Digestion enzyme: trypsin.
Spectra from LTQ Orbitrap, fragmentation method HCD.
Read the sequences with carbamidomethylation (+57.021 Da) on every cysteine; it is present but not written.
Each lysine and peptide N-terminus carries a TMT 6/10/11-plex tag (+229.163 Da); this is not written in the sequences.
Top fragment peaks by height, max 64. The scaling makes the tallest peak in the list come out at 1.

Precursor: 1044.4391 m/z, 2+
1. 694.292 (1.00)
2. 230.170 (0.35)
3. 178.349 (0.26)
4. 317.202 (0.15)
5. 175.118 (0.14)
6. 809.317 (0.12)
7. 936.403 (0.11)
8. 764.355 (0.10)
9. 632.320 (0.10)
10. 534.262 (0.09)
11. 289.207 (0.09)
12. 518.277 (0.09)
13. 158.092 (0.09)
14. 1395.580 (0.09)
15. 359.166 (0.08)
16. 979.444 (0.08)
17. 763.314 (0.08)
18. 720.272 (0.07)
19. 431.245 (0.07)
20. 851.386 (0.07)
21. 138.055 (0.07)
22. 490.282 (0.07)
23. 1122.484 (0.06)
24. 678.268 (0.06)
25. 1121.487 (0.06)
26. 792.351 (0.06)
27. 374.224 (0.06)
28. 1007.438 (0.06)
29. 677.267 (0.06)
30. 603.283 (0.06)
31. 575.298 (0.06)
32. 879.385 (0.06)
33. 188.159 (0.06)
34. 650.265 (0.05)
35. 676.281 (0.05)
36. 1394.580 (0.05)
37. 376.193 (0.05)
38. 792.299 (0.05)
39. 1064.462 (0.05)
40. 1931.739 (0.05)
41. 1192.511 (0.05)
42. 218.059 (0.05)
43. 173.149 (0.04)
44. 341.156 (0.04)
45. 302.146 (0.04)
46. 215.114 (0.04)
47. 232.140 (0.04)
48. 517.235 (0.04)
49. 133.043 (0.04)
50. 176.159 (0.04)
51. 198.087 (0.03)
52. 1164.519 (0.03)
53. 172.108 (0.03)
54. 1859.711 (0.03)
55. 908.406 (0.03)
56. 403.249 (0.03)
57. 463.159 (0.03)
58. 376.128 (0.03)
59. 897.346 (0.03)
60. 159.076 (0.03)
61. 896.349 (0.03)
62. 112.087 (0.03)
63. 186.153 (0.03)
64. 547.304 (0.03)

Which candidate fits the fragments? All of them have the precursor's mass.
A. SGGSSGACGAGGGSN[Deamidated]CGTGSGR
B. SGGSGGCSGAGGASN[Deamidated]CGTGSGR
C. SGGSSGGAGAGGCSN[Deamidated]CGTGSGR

B (SGGSGGCSGAGGASN[Deamidated]CGTGSGR).

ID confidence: near certain
Annotated peaks: 112.087 Imm-R-NH3; 133.043 Imm-C(cam); 158.092 y1-NH3+; 159.076 AS internal; 175.118 y1+; 215.114 y2-NH3+; 218.059 GC internal; 230.170 cleaved tag; 232.140 y2+; 289.207 a1+; 302.146 y3-NH3+; 317.202 b1+; 359.166 y4-NH3+; 374.224 b2+; 376.128 CSGA internal; 376.193 y4+; 403.249 a3+; 431.245 b3+; 490.282 a4+; 517.235 y6-NH3+; 518.277 b4+; 534.262 y6+; 547.304 a5+; 575.298 b5+; 632.320 b6+; 676.281 y7-H2O+; 677.267 y7-NH3+; 694.292 y7+; 720.272 y16-NH3++; 764.355 a7+; 792.299 y8-NH3+; 792.351 b7+; 809.317 y8+; 851.386 a8+; 879.385 b8+; 896.349 y9+; 897.346 y9+ iso1; 908.406 a9+; 936.403 b9+; 979.444 a10+; 1007.438 b10+; 1064.462 b11+; 1121.487 b12+; 1122.484 b12+ iso1; 1164.519 a13+; 1192.511 b13+; 1394.580 b15+; 1395.580 b15+ iso1